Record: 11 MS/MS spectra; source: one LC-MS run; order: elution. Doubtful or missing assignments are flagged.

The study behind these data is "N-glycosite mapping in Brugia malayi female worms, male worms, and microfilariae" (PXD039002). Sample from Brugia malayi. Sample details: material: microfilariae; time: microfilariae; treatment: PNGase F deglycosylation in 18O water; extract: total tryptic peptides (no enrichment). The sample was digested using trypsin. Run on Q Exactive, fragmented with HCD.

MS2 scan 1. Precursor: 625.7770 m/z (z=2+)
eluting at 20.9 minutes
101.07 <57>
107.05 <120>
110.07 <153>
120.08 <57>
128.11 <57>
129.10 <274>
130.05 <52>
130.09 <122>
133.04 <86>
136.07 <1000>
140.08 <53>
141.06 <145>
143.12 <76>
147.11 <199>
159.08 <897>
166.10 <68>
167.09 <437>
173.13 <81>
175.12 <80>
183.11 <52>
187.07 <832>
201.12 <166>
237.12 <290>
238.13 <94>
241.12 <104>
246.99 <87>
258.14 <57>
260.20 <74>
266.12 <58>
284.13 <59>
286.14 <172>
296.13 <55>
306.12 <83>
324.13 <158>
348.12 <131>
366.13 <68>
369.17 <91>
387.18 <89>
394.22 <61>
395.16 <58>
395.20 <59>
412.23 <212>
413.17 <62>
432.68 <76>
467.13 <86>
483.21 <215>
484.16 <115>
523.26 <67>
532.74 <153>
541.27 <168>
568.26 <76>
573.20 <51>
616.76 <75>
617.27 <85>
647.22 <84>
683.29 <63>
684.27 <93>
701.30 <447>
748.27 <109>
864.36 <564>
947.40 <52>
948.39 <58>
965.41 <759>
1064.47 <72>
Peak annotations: 136.07 is imm(Y), 159.08 is a2, 187.07 is b2, 965.41 is y7, 864.36 is y6, 701.30 is y5, 129.10 is y1-18, 483.21 is y7(2+), 412.23 is y3, 147.11 is y1, 286.14 is b3, 541.27 is y4, 201.12 is y2-17, 324.13 is internal-EH[Carbamidomethyl], 110.07 is imm(H), 532.74 is y8(2+), 130.09 is y1-17, 484.16 is internal-C[Carbamidomethyl]EH[Carbamidomethyl], 238.13 is internal-H[Carbamidomethyl]A-28, 684.27 is y5-17, 369.17 is b4-18, 387.18 is b4, 133.04 is imm(C(cam)), 617.27 is prec-18(2+) isotope, 647.22 is internal-YC[Carbamidomethyl]EH[Carbamidomethyl], 306.12 is internal-EH[Carbamidomethyl]-18, 432.68 is y6(2+), 568.26 is y9(2+), 616.76 is prec-18(2+), 1064.47 is y8, 523.26 is y4-18, 683.29 is y5-18, 394.22 is y3-18, 395.20 is y3-17, 266.12 is internal-H[Carbamidomethyl]A, 395.16 is internal-EH[Carbamidomethyl]A, 948.39 is y7-17, 258.14 is a3, 296.13 is internal-EH[Carbamidomethyl]-28, 947.40 is y7-18
Best match: DAVTYC[Carbamidomethyl]EH[Carbamidomethyl]AK
Probability: 75%

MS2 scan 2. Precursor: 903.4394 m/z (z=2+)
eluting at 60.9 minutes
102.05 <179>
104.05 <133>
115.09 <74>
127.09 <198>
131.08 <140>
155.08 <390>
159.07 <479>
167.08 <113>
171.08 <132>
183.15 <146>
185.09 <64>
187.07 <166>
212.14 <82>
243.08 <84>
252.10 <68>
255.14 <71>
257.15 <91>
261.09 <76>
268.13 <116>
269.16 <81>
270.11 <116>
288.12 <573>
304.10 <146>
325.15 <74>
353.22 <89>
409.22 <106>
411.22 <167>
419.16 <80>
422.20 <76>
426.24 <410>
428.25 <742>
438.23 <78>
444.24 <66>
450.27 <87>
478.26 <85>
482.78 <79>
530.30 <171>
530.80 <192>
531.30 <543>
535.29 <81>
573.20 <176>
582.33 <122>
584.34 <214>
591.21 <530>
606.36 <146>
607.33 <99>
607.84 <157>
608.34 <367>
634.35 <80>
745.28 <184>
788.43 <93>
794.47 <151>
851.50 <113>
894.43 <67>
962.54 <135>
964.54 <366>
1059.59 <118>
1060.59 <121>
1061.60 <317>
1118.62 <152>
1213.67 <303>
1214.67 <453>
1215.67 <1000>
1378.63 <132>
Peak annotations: 1215.67 is y13 2nd isotope, 288.12 is b3, 531.30 is y11(2+) 2nd isotope, 591.21 is b6, 159.07 is b2, 1214.67 is y13 isotope, 426.24 is y4, 608.34 is y13(2+) 2nd isotope, 1061.60 is y11 2nd isotope, 1213.67 is y13, 530.80 is y11(2+) isotope, 745.28 is b8, 102.05 is imm(E), 573.20 is b6-18, 530.30 is y11(2+), 607.84 is y13(2+) isotope, 304.10 is internal-MGD, 131.08 is a2, 962.54 is y10, 104.05 is imm(M), 1378.63 is b15, 582.33 is y6, 1060.59 is y11 isotope, 1059.59 is y11, 268.13 is internal-GPP[Oxidation], 270.11 is b3-18, 409.22 is y4-17, 607.33 is y13(2+), 478.26 is internal-PP[Oxidation]GPI, 535.29 is internal-PP[Oxidation]GPIG, 419.16 is b4, 438.23 is internal-P[Oxidation]GPIG, 422.20 is internal-PGPP[Oxidation]G, 325.15 is internal-GPP[Oxidation]G, 255.14 is y2-17
Best match: TGEMGDPGPP[Oxidation]GPIGVPGPR picked at isotope +2
Probability: 55%

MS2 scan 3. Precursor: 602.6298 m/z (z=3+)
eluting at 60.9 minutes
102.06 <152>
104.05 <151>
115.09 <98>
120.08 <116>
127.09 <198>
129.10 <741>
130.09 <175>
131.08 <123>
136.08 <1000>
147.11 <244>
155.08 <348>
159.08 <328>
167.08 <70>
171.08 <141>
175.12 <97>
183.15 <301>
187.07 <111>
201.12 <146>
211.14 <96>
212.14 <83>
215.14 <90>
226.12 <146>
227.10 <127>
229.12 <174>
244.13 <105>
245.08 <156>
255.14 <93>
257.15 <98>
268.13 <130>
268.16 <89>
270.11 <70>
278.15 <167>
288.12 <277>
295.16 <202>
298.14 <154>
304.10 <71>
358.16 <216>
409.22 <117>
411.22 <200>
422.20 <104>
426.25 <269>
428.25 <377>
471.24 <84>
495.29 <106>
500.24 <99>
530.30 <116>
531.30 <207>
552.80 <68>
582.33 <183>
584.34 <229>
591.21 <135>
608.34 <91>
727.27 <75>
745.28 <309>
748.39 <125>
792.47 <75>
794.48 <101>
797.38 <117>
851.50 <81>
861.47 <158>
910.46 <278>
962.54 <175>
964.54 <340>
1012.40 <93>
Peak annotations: 159.08 is b2, 745.28 is b8, 288.12 is b3, 426.25 is y4, 582.33 is y6, 962.54 is y10, 102.06 is imm(E), 104.05 is imm(M), 591.21 is b6, 268.13 is internal-GPP[Oxidation], 131.08 is a2, 409.22 is y4-17, 530.30 is y11(2+), 422.20 is internal-PGPP[Oxidation]G, 175.12 is y1, 1012.40 is b11, 255.14 is y2-17, 268.16 is internal-GPI, 727.27 is b8-18, 792.47 is y8, 304.10 is internal-MGD, 270.11 is b3-18
Best match: TGEMGDPGPP[Oxidation]GPIGVPGPR picked at isotope +2
Probability: 90%

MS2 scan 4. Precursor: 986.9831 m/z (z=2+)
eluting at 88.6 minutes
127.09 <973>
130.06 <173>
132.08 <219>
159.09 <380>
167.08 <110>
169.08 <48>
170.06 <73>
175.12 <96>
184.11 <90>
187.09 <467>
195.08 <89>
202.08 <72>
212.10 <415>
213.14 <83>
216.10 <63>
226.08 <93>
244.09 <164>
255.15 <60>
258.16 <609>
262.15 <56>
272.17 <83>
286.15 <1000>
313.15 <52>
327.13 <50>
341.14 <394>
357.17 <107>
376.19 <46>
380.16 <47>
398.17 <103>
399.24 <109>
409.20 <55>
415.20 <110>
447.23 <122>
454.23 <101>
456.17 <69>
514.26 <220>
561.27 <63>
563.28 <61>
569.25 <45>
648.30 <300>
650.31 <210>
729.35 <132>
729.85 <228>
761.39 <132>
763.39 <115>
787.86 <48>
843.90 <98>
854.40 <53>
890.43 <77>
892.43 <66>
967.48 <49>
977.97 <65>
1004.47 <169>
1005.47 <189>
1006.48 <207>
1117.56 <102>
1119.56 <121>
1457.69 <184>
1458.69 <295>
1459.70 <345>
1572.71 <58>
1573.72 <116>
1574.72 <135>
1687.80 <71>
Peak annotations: 286.15 is b2, 258.16 is a2, 341.14 is internal-PNE, 159.09 is imm(W), 1459.70 is y13 2nd isotope, 648.30 is y6, 1458.69 is y13 isotope, 729.85 is y13(2+) isotope, 514.26 is b4, 1006.48 is y9 2nd isotope, 1005.47 is y9 isotope, 1457.69 is y13, 1004.47 is y9, 1574.72 is y14 2nd isotope, 729.35 is y13(2+), 761.39 is y7, 447.23 is y4, 1573.72 is y14 isotope, 415.20 is internal-WLD, 399.24 is b3, 357.17 is internal-NEI, 1117.56 is y10, 454.23 is internal-PNEI, 175.12 is y1, 890.43 is y8, 456.17 is internal-DPNE, 561.27 is y5, 1572.71 is y14, 262.15 is y2, 854.40 is b7, 327.13 is internal-DPN, 967.48 is b8, 376.19 is y3
Best match: VWLDPNEINEISNANSR picked at isotope +2
Probability: 98%

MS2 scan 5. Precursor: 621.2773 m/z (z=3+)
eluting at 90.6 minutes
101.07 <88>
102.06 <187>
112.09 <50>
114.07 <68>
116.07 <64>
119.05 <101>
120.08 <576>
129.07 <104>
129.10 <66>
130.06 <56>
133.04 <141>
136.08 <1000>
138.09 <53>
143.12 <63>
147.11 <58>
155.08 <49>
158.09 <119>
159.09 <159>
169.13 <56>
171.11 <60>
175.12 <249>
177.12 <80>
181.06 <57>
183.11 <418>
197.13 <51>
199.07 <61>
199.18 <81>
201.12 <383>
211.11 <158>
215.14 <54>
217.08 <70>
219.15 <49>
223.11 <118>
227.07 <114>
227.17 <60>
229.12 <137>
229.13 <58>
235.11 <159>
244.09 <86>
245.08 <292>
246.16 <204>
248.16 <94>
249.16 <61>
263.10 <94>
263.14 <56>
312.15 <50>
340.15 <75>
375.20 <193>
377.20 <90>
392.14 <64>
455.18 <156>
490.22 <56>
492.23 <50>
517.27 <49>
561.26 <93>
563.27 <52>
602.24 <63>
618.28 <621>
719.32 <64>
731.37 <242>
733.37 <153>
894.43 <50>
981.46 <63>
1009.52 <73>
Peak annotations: 136.08 is imm(Y), 618.28 is y6, 120.08 is imm(F), 201.12 is a2, 245.08 is internal-ED, 175.12 is y1, 731.37 is y7, 246.16 is y2, 375.20 is y3, 102.06 is a1, 235.11 is internal-DF-28, 211.11 is b2-18, 455.18 is b4-18, 133.04 is imm(C(cam)), 229.12 is b2, 158.09 is y1-17, 227.07 is internal-ED-18, 129.07 is internal-GA, 263.10 is internal-DF, 561.26 is y5, 101.07 is internal-GA-28, 244.09 is internal-GAD, 340.15 is b3-18, 217.08 is internal-ED-28, 719.32 is b6, 392.14 is internal-EDF, 602.24 is b5-18, 143.12 is internal-LG-28, 981.46 is y9, 171.11 is internal-LG, 229.13 is y2-17, 490.22 is y4, 894.43 is y8, 112.09 is imm(R-17)
Best match: EVEDFVC[Carbamidomethyl]SYLGADEAR picked at isotope +2
Probability: 99%

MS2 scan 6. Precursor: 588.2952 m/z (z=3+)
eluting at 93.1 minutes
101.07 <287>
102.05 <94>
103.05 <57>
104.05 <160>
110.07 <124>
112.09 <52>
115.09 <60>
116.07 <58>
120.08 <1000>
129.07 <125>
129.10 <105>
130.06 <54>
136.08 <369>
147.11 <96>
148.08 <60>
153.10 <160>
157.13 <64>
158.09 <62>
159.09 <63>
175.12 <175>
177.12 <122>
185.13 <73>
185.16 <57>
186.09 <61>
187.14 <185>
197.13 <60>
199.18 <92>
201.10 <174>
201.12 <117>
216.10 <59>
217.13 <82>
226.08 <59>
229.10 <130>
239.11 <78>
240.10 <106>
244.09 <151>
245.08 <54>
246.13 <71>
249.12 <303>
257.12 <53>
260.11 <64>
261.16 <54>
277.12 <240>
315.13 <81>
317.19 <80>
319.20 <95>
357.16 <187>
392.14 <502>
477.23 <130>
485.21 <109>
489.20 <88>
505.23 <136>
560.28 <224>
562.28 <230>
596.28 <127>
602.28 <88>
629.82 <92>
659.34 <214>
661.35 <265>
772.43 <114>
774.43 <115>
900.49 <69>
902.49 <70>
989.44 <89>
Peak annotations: 120.08 is imm(F), 392.14 is b3, 249.12 is a2, 101.07 is imm(Q), 277.12 is b2, 560.28 is y5, 659.34 is y6, 357.16 is internal-PMQ, 175.12 is y1, 104.05 is imm(M), 505.23 is b4, 477.23 is a4, 772.43 is y7, 485.21 is internal-PMQQ, 102.05 is imm(E), 989.44 is b8, 602.28 is b5, 315.13 is internal-NEA, 317.19 is y3, 900.49 is y8, 158.09 is y1-17, 112.09 is imm(R-17)
Best match: FEDIPMQQLVNEAAR picked at isotope +2
Probability: 99%

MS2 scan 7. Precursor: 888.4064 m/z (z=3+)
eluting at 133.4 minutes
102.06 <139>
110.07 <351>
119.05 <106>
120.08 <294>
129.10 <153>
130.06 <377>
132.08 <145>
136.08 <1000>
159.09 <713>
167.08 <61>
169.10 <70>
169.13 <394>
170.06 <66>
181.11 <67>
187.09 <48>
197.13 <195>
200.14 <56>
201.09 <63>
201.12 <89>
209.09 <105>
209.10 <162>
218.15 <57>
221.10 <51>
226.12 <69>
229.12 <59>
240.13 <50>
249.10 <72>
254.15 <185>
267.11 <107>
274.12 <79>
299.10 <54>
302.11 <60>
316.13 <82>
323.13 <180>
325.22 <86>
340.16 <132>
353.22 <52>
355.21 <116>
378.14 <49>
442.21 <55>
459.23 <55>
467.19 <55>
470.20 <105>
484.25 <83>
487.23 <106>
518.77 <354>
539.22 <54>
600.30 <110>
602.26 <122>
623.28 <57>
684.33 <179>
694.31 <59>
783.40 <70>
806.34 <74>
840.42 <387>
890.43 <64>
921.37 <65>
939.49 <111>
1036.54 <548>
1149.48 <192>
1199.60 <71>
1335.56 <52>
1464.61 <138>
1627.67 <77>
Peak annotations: 136.08 is imm(Y), 159.09 is imm(W), 1036.54 is y10, 169.13 is internal-PV-28, 840.42 is y8, 518.77 is y10(2+), 110.07 is imm(H), 120.08 is imm(F), 197.13 is internal-PV, 1149.48 is b10, 254.15 is internal-PVG, 323.13 is b3-17, 684.33 is y6, 209.10 is internal-HA, 129.10 is y1-18, 102.06 is imm(E), 1464.61 is b12, 340.16 is b3, 602.26 is b5, 355.21 is y3, 939.49 is y9, 600.30 is y11(2+), 267.11 is internal-EH, 487.23 is b4, 209.09 is b2-17, 470.20 is b4-17, 201.12 is y2-17, 484.25 is y4, 316.13 is internal-WE, 274.12 is internal-DW-28, 1627.67 is b13, 806.34 is b7, 249.10 is internal-EH-18, 1199.60 is y11, 783.40 is y7, 226.12 is b2, 181.11 is internal-HA-28, 921.37 is b8, 201.09 is internal-AE, 302.11 is internal-DW, 229.12 is internal-DL, 218.15 is y2, 200.14 is y2-18, 459.23 is a4, 467.19 is internal-AEEH, 1335.56 is b11, 353.22 is internal-PVGV
Best match: KN[Ammonia-loss]NFDGFDLDWEYPVGVAEEHAK
Probability: 60%
Also possible: KNN[Ammonia-loss]FDGFDLDWEYPVGVAEEHAK (10%)
Localization is not certain.

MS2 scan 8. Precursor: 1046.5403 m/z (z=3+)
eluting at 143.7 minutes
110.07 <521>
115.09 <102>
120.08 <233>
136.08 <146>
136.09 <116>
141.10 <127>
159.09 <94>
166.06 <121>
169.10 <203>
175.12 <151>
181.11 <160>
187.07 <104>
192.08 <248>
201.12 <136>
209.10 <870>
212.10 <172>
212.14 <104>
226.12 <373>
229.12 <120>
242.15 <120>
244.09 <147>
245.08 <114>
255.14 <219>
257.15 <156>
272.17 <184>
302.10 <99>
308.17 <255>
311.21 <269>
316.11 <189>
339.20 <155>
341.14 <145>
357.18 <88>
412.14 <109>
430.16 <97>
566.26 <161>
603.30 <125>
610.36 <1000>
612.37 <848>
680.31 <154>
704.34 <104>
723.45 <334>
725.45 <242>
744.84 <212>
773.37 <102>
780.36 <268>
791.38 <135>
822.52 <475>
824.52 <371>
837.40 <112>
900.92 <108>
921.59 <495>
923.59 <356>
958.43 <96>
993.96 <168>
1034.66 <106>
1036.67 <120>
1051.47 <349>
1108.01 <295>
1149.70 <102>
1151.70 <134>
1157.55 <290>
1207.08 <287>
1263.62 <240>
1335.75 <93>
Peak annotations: 610.36 is y6, 209.10 is b2, 110.07 is imm(H), 921.59 is y9, 822.52 is y8, 226.12 is internal-PAG, 1051.47 is b20(2+), 723.45 is y7, 1108.01 is b21(2+), 1157.55 is b22(2+), 1207.08 is b23(2+), 780.36 is b15(2+), 308.17 is b3, 1263.62 is b24(2+), 255.14 is y2-17, 744.84 is b14(2+), 169.10 is internal-PA, 316.11 is internal-DEA, 272.17 is y2, 212.10 is internal-PN, 993.96 is b19(2+), 566.26 is b11(2+), 181.11 is a2, 339.20 is internal-IPAG, 680.31 is b13(2+), 175.12 is y1, 244.09 is internal-NE, 341.14 is internal-PNE, 201.12 is internal-VT, 791.38 is b8, 141.10 is internal-PA-28, 603.30 is b6, 242.15 is internal-LQ, 229.12 is internal-LD, 245.08 is internal-DE, 900.92 is b17(2+), 1034.66 is y10, 187.07 is internal-DA, 704.34 is b7, 773.37 is b8-18, 1149.70 is y11, 302.10 is internal-DAD, 430.16 is internal-QDAD, 958.43 is b18(2+), 1335.75 is y13, 357.18 is internal-NEL
Best match: AHVTGHTSPNELDEALQDADIVVIPAGLPR picked at isotope +2
Probability: 99%

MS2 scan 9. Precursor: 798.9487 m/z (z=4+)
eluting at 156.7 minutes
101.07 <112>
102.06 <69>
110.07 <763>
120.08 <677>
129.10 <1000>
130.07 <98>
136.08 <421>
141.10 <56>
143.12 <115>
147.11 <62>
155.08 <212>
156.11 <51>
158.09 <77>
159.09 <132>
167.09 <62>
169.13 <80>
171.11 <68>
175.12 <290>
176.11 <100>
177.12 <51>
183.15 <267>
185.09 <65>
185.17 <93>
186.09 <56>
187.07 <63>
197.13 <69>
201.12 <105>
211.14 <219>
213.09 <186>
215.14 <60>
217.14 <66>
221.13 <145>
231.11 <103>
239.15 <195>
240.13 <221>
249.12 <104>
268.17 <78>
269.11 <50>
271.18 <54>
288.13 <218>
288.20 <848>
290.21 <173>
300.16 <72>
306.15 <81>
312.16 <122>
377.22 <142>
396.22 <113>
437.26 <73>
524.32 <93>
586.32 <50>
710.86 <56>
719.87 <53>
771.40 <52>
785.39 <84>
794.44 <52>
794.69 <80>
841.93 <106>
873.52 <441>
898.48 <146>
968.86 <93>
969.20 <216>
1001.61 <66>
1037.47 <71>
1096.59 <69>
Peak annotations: 288.20 is y2, 110.07 is imm(H), 120.08 is imm(F), 873.52 is y7, 175.12 is y1, 183.15 is internal-IP-28, 211.14 is internal-IP, 288.13 is b3-18, 969.20 is b27(3+) isotope, 155.08 is internal-PG, 213.09 is internal-PD, 898.48 is b17(2+), 221.13 is a2, 312.16 is internal-PDV, 143.12 is internal-IG-28, 396.22 is internal-PGIQ, 101.07 is imm(Q), 841.93 is b16(2+), 249.12 is b2, 231.11 is b2-18, 968.86 is b27(3+), 524.32 is internal-PGIQK, 785.39 is b15(2+), 306.15 is b3, 794.69 is prec-17(4+) isotope, 268.17 is internal-IPG, 158.09 is y1-17, 437.26 is y7(2+), 300.16 is internal-IGE, 102.06 is imm(E), 171.11 is internal-IG, 1001.61 is y8, 185.09 is internal-PD-28, 187.07 is internal-GE, 710.86 is b14-18(2+), 271.18 is y2-17, 719.87 is b14(2+), 794.44 is prec-17(4+), 269.11 is internal-HM, 586.32 is internal-PIIFD
Best match: FTGVKPDVIGEGTHMLIPGIQKPIIFDIR picked at isotope +1
Probability: 90%

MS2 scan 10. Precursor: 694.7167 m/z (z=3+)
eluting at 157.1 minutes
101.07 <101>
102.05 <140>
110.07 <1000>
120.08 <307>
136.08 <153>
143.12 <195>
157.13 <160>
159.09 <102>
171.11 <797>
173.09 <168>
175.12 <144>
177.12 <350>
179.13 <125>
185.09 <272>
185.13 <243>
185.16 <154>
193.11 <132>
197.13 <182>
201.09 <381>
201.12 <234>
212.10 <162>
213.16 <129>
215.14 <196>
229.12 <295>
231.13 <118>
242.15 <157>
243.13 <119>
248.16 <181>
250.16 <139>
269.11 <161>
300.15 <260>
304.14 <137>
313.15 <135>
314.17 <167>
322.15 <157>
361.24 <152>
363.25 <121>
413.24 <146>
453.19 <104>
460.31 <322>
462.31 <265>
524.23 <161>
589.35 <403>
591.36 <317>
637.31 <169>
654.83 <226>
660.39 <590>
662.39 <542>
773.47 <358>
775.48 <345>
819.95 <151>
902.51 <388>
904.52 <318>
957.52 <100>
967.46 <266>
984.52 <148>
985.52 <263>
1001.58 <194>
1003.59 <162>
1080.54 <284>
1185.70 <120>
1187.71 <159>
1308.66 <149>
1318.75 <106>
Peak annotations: no assignments
Best match: none found

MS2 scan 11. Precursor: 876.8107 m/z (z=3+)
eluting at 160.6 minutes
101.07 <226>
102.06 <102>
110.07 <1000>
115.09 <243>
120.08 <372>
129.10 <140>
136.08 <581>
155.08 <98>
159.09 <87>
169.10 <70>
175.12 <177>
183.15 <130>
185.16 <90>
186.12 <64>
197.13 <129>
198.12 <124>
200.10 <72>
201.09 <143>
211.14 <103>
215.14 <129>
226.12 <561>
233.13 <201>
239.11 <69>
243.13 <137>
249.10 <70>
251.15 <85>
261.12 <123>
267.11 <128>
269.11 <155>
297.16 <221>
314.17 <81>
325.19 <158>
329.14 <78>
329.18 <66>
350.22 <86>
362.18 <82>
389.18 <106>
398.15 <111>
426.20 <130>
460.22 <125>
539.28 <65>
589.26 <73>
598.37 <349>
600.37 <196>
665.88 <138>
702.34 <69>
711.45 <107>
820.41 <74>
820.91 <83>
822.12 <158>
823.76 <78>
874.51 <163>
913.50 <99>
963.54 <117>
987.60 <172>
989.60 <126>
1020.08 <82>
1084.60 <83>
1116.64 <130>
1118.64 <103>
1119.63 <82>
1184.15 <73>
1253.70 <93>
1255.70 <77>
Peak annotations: 110.07 is imm(H), 136.08 is imm(Y), 598.37 is y5, 101.07 is imm(Q), 297.16 is internal-PQA, 233.13 is a2, 175.12 is y1, 987.60 is y8, 874.51 is y7, 325.19 is internal-PLN, 1116.64 is y9, 426.20 is internal-PQAE, 460.22 is b4, 261.12 is b2, 398.15 is internal-MHE, 711.45 is y6, 389.18 is b3, 102.06 is imm(E), 913.50 is y16(2+), 1253.70 is y10, 820.91 is b15(2+) isotope, 1119.63 is y20(2+), 314.17 is internal-AEL, 329.14 is internal-QAE, 820.41 is b15(2+), 589.26 is b5, 702.34 is b6, 329.18 is internal-SALG, 539.28 is internal-PQAEL
Best match: YPQAELVSALGIMHELYIPLNVR picked at isotope +2
Probability: 99%